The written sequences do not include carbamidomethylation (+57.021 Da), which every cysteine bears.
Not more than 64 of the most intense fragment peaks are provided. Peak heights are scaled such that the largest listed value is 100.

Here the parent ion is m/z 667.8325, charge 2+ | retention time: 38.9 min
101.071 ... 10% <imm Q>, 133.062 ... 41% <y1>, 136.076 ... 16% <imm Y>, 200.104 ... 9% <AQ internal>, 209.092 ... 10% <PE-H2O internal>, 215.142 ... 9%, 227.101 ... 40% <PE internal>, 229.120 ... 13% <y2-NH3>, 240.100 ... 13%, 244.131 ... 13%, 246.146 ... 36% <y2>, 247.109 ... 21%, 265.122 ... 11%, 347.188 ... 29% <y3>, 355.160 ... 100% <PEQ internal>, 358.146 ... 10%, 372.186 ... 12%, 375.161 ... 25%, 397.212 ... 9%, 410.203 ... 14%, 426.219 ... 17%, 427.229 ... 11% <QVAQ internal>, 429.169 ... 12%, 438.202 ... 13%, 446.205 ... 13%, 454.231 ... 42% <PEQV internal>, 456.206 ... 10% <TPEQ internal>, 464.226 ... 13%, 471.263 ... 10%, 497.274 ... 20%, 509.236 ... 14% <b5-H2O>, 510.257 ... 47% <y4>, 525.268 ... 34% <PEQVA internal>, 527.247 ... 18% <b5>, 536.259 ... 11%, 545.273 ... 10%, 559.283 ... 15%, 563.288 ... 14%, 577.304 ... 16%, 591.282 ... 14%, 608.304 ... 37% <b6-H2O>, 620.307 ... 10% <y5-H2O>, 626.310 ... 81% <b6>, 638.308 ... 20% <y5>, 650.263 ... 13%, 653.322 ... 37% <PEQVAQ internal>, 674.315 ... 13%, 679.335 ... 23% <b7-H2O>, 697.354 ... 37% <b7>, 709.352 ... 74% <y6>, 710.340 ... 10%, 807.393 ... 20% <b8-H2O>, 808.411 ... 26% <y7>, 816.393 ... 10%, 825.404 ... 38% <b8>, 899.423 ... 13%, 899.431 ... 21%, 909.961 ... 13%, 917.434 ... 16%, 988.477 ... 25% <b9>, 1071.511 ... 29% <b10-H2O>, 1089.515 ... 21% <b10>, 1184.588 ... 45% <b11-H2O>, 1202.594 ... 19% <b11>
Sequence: ATPEQVAQYTLN (confidence 0.99)
Precursor mass error: -0.7 ppm
Bond coverage: 7 of 11
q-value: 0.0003
Precursor neutral mass: 1333.650 Da

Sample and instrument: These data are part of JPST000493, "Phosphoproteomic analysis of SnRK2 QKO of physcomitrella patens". Conditions of this sample: organism: Physcomitrella patens. The digest was prepared with trypsin. Instrument: TripleTOF 5600.